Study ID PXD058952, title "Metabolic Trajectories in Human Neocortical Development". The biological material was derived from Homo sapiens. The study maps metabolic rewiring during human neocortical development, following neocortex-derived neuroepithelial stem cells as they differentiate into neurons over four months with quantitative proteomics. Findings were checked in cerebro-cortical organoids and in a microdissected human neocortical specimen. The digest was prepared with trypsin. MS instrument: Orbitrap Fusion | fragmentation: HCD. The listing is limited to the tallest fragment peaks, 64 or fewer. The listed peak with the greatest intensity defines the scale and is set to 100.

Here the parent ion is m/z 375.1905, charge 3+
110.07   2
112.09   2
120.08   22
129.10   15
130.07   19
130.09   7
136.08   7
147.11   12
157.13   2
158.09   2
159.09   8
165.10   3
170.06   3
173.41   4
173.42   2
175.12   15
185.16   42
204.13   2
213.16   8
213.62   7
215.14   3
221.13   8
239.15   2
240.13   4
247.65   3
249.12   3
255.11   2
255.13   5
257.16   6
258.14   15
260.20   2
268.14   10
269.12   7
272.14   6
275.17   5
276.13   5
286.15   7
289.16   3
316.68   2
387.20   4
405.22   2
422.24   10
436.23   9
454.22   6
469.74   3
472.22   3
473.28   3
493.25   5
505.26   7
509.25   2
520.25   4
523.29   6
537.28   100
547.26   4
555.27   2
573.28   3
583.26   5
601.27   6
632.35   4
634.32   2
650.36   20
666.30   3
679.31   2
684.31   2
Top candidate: ERWETFQK 0.99
PTMs: none; Chemical formula: C51H74N14O15; Calculated mass: 1122.5458 Da; Mass error: +3.4 ppm; Neutral mass: 1122.550 Da
Fragment assignments:
y1	147.11
y2	275.17
y3	422.24
y4	523.29
b2	286.15
b4	601.27
y1-H2O	129.10
y1-NH3	130.09
y2-H2O	257.16
y2-NH3	258.14
y3-NH3	405.22
y5-H2O	634.32
b2-H2O	268.14
b2-NH3	269.12
b3-H2O	454.22
b4-H2O	583.26
b5-H2O	684.31
a4	573.28
immonium R-NH3	112.09
immonium F	120.08
immonium W	159.09